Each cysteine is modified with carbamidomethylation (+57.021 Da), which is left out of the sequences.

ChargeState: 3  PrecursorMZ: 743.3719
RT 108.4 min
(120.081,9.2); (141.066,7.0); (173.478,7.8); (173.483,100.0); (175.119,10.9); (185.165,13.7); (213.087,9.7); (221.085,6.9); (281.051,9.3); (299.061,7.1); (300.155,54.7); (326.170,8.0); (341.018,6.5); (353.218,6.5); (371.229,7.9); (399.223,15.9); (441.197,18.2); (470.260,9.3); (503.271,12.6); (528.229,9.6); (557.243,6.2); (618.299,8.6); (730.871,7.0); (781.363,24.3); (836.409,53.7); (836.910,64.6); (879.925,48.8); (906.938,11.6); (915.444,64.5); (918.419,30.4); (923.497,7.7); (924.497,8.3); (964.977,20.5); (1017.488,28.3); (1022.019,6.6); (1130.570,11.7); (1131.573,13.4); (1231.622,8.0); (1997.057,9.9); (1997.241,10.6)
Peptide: ADLVASPDLDTIVHYDAWAR [99%]
Modified residues: none
Chemical formula: C100H150N26O32
Precursor error: +1.3 ppm
Matched intensity: 69%
Cleavages seen: 12 of 19
Protein's organism: Chlamydomonas reinhardtii
Order not shown by the fragments: A1-L3, P7-D10, A17-A19
Assigned peaks:
175.119: y1
503.271: y4
618.299: y5
781.363: y6
918.419: y7
1017.488: y8
1130.570: y9
1231.622: y10
836.409: y14 2+
879.925: y15 2+
915.444: y16 2+
964.977: y17 2+
300.155: b3
399.223: b4
470.260: b5
906.938: y16-NH3 2+
371.229: a4
213.087: PD internal
326.170: PDL internal
441.197: PDLD internal
836.910: y14 2+ isotope
1131.573: y9 isotope

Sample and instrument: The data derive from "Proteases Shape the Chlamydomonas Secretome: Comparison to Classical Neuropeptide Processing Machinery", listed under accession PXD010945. The biological material was derived from Chlamydomonas reinhardtii. Experimental condition: material: soluble secretome of mating gametes; extract: SDS-PAGE gel slice, tryptic digest. Digestion was done with trypsin. MS/MS on Orbitrap Fusion, fragmentation by HCD.